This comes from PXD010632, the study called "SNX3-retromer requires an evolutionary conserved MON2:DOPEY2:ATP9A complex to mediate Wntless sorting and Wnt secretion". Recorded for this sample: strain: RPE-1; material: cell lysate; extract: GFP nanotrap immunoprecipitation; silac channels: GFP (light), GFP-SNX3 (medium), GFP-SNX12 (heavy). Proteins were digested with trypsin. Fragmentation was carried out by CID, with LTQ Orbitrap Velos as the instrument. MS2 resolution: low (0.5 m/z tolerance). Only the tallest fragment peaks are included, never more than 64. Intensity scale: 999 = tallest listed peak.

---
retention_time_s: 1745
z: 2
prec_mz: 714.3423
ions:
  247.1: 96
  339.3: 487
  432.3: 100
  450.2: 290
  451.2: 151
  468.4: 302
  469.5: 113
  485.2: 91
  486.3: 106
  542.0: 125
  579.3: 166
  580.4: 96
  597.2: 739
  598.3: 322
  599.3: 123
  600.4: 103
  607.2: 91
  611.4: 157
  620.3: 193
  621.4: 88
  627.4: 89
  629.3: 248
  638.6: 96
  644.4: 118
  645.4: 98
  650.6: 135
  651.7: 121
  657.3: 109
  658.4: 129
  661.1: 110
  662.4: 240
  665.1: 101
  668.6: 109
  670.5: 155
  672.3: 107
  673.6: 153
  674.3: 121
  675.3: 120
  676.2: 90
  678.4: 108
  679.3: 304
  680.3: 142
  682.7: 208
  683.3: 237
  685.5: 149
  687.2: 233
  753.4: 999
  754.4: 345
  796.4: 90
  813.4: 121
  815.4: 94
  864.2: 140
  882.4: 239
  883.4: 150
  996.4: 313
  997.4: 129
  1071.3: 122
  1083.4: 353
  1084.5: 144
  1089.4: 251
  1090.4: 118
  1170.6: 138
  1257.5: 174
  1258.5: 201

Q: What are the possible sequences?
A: GISSSNEGVEEPSK(+8)
Probability correct: 0.99

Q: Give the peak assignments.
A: y3 at 339.3; b5 at 432.3; y4-H2O at 450.2; y4 at 468.4; y4 isotope at 469.5; y5-H2O at 579.3; y5 at 597.2; y5 isotope at 598.3; y12^2 at 629.3; b7-H2O at 657.3; y6-NH3 at 679.3; y6-NH3 isotope at 680.3; y7 at 753.4; y7 isotope at 754.4; b9-H2O at 813.4; y8 at 882.4; y8 isotope at 883.4; y9 at 996.4; y9 isotope at 997.4; y10 at 1083.4; y10 isotope at 1084.5; b11 at 1089.4; b11 isotope at 1090.4; y11 at 1170.6; y12 at 1257.5

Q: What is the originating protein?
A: CDKN2A-interacting protein (CDKN2AIP, Q9NXV6), residues 129 to 142.